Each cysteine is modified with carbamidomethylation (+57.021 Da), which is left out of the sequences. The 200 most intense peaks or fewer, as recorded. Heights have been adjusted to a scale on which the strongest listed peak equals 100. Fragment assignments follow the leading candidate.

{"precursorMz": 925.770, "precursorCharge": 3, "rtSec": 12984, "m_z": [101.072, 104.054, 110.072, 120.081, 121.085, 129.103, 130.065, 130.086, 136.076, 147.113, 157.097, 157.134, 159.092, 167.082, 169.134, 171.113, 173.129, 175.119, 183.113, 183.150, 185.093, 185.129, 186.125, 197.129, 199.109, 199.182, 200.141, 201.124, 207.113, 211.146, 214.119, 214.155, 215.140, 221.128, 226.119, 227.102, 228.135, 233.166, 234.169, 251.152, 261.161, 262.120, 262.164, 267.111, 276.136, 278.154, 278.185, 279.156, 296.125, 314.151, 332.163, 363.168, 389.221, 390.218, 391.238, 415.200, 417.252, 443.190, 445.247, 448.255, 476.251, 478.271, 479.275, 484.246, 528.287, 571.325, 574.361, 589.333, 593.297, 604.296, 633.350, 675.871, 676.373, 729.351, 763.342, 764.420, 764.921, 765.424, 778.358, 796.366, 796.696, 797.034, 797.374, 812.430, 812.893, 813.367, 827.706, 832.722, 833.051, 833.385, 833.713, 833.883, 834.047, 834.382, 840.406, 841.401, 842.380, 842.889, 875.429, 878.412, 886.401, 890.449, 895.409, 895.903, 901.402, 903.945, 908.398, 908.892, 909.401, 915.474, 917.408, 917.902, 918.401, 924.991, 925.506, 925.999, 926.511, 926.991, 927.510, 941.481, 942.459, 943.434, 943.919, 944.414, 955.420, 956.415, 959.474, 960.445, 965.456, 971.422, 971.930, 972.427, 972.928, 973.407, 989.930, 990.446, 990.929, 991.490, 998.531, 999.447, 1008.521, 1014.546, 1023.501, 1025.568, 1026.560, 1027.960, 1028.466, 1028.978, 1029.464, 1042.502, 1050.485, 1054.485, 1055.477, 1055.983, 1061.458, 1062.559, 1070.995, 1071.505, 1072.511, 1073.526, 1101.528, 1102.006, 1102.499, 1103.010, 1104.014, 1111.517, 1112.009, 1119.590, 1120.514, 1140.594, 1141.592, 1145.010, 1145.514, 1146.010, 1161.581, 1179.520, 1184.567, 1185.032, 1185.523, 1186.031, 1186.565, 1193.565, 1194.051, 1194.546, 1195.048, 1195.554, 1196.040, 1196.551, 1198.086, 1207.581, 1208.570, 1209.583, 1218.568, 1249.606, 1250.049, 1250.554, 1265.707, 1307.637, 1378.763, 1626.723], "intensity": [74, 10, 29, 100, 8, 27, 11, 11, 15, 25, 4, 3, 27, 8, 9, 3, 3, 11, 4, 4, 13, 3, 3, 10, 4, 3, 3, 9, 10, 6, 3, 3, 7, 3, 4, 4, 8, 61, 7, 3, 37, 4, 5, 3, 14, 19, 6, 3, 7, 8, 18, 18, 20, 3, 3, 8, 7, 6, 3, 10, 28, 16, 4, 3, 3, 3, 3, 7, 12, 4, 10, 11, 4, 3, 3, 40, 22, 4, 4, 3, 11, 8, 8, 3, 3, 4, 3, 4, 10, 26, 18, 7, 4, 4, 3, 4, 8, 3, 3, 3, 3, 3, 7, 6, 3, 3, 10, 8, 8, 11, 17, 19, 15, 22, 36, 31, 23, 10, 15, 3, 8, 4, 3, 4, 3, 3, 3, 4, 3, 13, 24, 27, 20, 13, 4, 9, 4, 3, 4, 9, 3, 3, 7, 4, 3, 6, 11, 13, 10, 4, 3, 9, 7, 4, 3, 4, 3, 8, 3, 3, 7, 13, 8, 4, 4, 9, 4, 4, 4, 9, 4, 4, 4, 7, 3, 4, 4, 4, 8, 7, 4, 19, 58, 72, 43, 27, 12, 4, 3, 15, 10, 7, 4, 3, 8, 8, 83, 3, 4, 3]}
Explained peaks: y1 +K = 147.11; y2 +M = 278.15; y3 +I = 391.24; y4 +S = 478.27; y5 +N[+0.9840] = 593.30; y7 +TF = 841.40; y8 +T = 942.46; y9 +E = 1071.51; y14++ = 813.37; y17++ +GME = 971.93; y18++ +L = 1028.47; y19++ +F = 1102.01; y21++ +PS = 1194.05; y21+++ = 796.37; b2 +LF = 261.16; b3 +Q = 389.22; b16++ = 917.41; y1-H2O = 129.10; y1-NH3 = 130.09; y9-NH3 = 1054.49; y21-H2O++ = 1185.03; y21-NH3++ = 1185.52; b16-H2O++ = 908.40; a2 = 233.17; int. PSF-H2O = 314.15; int. PSF = 332.16; int. PSFL = 445.25; imm. Q = 101.07; imm. M = 104.05; imm. H = 110.07; imm. F = 120.08; imm. F isotope = 121.09; a2 isotope = 234.17; b2 isotope = 262.16; y2 isotope = 279.16; y4 isotope = 479.28; b16-H2O++ isotope = 908.89; b16-H2O++ 2nd isotope = 909.40; b16++ isotope = 917.90; b16++ 2nd isotope = 918.40; y17++ isotope = 972.43; y17++ 2nd isotope = 972.93; y9 isotope = 1072.51; y19++ isotope = 1102.50; y19++ 2nd isotope = 1103.01; y21-NH3++ isotope = 1186.03; y21++ isotope = 1194.55; y21++ 2nd isotope = 1195.05; y21++ 3rd isotope = 1195.55
Best match: LFQPSFLGMESCGIHETTFN[+0.9840]SIMK
Probability: 0.99
Other candidates: -
PTMs: deamidation on N20
Calculated mass: 2774.2754 Da
Intensity explained: 45%
Backbone bonds with an ion: 14 of 23
Neutral mass: 2774.288 Da

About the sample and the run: The sample was obtained from Homo sapiens. Sample details: material: cells; extract: HLA class I bound peptides (immunoprecipitation); fraction: SCX fraction 3. Frag. method: HCD.